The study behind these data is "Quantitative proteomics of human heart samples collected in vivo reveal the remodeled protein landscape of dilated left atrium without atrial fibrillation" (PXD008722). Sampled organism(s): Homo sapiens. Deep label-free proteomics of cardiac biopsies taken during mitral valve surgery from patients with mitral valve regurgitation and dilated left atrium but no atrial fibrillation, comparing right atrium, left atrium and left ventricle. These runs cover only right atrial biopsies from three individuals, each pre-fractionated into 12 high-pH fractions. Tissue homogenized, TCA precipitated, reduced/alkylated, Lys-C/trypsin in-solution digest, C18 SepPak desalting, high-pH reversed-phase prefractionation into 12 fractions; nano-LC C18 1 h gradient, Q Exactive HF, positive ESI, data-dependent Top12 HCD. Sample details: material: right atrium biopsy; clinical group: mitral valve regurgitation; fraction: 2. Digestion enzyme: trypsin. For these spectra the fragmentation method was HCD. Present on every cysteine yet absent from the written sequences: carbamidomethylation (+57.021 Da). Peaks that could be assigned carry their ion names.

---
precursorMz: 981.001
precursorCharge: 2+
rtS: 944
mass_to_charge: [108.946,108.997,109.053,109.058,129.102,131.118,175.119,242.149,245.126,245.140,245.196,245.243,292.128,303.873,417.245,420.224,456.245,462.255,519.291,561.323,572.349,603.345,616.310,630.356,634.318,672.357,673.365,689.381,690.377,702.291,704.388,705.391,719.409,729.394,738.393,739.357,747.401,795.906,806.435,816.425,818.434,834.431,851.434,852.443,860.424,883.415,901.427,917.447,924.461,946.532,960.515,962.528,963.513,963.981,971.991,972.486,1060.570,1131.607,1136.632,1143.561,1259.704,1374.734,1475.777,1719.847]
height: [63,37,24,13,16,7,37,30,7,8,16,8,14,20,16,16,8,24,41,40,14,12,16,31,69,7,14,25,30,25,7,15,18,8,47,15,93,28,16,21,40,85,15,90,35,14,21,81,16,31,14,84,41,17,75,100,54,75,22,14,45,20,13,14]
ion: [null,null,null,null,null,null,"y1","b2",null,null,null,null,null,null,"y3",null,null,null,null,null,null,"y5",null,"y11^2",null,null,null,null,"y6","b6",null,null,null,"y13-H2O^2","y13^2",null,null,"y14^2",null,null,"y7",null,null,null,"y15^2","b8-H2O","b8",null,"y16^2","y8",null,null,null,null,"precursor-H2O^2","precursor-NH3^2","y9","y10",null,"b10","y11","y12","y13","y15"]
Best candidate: LQEDTDKANKQSSVLER (confidence 99%)
Modifications: none | Molecular formula: C80H137N25O32 | Theoretical neutral mass: 1959.9861 Da | Matched intensity: 42% | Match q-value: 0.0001 | Measured neutral mass: 1959.987 Da